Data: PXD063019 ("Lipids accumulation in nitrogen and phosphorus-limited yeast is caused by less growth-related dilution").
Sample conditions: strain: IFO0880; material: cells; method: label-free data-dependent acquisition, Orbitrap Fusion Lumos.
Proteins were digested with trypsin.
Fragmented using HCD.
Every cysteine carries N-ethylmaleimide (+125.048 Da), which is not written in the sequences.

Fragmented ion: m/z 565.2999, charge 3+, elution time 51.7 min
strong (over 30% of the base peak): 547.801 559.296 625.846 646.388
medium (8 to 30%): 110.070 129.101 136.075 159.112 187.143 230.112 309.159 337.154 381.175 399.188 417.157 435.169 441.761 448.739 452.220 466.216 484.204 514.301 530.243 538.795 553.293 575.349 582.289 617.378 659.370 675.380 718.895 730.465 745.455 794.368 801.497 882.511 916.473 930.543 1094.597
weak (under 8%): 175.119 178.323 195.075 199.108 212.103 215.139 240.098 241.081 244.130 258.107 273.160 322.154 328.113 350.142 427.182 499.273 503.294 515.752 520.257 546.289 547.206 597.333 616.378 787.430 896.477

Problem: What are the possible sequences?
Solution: QESVGVPDHVATLVSR
Conf.: very strong, 99%
Also possible: none

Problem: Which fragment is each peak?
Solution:
  547.801 y10++
  559.296 prec-H2O+++
  646.388 y6
  625.846 y12++
  230.112 a2
  1094.597 y10
  466.216 b9-H2O++
  441.761 y8++
  718.895 y14++
  745.455 y7
  187.143 int(TL-CO)
  538.795 y10-H2O++
  575.349 y5
  794.368 b8-H2O
  484.204 b5-NH3
  110.070 immonium H
  675.380 y13++
  582.289 b6-H2O
  882.511 y8
  515.752 b10-H2O++
  597.333 y11++
  244.130 int(SVG)
  241.081 b2-NH3
  175.119 y1
  258.107 b2
  215.139 int(TL)
  240.098 b2-H2O
  328.113 b3-NH3
  427.182 b4-NH3
  499.273 y9++

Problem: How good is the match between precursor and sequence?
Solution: The theoretical value, m/z 565.3004, yields a relative error of -1.0 ppm.

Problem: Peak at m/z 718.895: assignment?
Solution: m/z 718.895, ion y14++, the last 14 residues (SVGVPDHVATLVSR), charge 2+.

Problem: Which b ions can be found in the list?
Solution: b2.